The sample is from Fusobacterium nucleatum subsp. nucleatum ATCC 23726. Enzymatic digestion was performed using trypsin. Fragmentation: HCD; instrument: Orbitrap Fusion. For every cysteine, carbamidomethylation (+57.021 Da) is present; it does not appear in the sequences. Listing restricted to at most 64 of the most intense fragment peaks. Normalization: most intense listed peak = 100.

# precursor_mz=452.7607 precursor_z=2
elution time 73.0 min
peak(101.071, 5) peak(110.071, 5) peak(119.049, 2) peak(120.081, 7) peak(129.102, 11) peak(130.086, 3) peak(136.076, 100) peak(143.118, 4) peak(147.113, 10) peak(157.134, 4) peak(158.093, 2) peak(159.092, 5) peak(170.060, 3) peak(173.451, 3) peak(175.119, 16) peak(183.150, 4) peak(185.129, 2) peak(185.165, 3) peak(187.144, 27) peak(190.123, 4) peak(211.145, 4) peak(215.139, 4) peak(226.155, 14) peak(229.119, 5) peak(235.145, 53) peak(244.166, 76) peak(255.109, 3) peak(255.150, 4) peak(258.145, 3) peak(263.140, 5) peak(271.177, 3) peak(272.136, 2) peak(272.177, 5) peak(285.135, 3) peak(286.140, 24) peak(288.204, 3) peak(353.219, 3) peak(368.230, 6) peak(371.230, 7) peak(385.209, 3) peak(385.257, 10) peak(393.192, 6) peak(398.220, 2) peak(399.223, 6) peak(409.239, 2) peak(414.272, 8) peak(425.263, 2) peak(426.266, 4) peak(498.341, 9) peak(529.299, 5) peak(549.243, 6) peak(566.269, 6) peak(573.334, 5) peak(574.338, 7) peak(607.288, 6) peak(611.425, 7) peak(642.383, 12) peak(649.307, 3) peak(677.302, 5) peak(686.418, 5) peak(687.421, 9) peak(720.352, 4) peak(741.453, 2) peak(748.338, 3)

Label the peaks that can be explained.
  147.113 y1
  244.166 y2
  414.272 y4
  529.299 y5
  642.383 y6
  741.453 y7
  371.230 y7++
  263.140 b2
  129.102 y1-H2O
  130.086 y1-NH3
  226.155 y2-H2O
  235.145 a2
  183.150 int(LP-CO)
  211.145 int(LP)
  229.119 int(LN(deam))
  286.140 int(LN(deam)G)
  385.209 int(VLN(deam)G)
  399.223 int(LN(deam)GL)
  136.076 imm Y

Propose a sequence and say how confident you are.
YVLN(deam)GLPK
Chance of being right: 0.99
Alternatives: -